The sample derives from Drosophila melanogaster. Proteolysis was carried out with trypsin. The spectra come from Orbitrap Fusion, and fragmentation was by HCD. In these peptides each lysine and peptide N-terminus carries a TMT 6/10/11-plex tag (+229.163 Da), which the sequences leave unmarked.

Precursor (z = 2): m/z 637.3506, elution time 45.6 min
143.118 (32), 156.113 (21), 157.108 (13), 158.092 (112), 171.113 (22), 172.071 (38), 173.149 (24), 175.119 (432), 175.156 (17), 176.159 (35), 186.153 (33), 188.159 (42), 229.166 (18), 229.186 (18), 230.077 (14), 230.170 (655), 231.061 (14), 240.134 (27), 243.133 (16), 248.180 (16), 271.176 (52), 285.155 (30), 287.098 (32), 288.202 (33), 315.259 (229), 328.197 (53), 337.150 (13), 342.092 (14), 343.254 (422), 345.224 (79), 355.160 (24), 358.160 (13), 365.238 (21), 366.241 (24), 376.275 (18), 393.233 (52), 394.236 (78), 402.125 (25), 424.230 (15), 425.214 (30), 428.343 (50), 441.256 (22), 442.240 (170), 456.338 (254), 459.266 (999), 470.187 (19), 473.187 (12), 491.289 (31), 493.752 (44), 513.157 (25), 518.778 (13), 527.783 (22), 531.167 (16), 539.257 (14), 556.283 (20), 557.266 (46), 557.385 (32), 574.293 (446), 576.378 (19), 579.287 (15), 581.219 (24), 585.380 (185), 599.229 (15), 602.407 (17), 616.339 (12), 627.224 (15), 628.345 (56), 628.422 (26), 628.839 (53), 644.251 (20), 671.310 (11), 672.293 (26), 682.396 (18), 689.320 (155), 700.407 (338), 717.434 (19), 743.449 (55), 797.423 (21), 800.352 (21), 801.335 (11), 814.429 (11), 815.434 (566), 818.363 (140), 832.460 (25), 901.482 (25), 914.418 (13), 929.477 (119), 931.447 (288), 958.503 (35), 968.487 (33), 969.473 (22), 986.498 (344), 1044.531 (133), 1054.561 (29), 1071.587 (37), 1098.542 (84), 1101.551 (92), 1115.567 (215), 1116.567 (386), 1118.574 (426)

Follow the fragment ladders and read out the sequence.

Precursor (2+) at m/z 637.3506: neutral mass 1272.687 Da.

Take water plus a proton (19.018) as the start and read the y series from the C-terminus:
y1 175.119: +156.101 = R
y2 288.202: +113.083 = L/I
y3 345.224: +57.022 = G
y4 459.266: +114.042 = N
y5 574.293: +115.027 = D
y6 689.320: +115.027 = D
y7 818.363: +129.043 = E
y8 931.447: +113.084 = L/I
The gap from the last y ion to the whole peptide (MH+) is 342.25, which corresponds to L/I with the terminal +229.16

b series, read from the N-terminus, beginning at a proton (1.007):
b1 343.254: +342.247 = L/I with the terminal +229.16
b2 456.338: +113.084 = L/I
b3 585.380: +129.042 = E
b4 700.407: +115.027 = D
b5 815.434: +115.027 = D
b6 929.477: +114.043 = N
b7 986.498: +57.021 = G
End of the b ladder to MH+ - H2O: 269.19 = perhaps L/I + R (order unknown)

Matched to LIEDDNGIR, 1272.688 Da calc. The mass differences alone cannot distinguish L from I.

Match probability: 99%
Annotated peaks: 175.119 [y1], 288.202 [y2], 345.224 [y3], 459.266 [y4], 574.293 [y5], 689.320 [y6], 818.363 [y7], 931.447 [y8], 343.254 [b1], 456.338 [b2], 585.380 [b3], 700.407 [b4], 815.434 [b5], 929.477 [b6], 986.498 [b7], 157.108 [y1-H2O], 158.092 [y1-NH3], 271.176 [y2-NH3], 328.197 [y3-NH3], 441.256 [y4-H2O], 442.240 [y4-NH3], 556.283 [y5-H2O], 557.266 [y5-NH3], 671.310 [y6-H2O], 672.293 [y6-NH3], 800.352 [y7-H2O], 801.335 [y7-NH3], 914.418 [y8-NH3], 682.396 [b4-H2O], 797.423 [b5-H2O], 968.487 [b7-H2O], 969.473 [b7-NH3], 315.259 [a1], 428.343 [a2], 557.385 [a3], 901.482 [a6], 958.503 [a7], 628.345 [parent-H2O 2+], 628.839 [parent-NH3 2+], 143.118 [GI-CO internal], 171.113 [GI internal], 172.071 [NG internal], 230.077 [DN internal], 231.061 [DD internal], 243.133 [IE internal], 285.155 [NGI internal], 287.098 [DNG internal], 358.160 [IED internal], 402.125 [DDNG internal], 473.187 [IEDD internal], 230.170 [whole tag]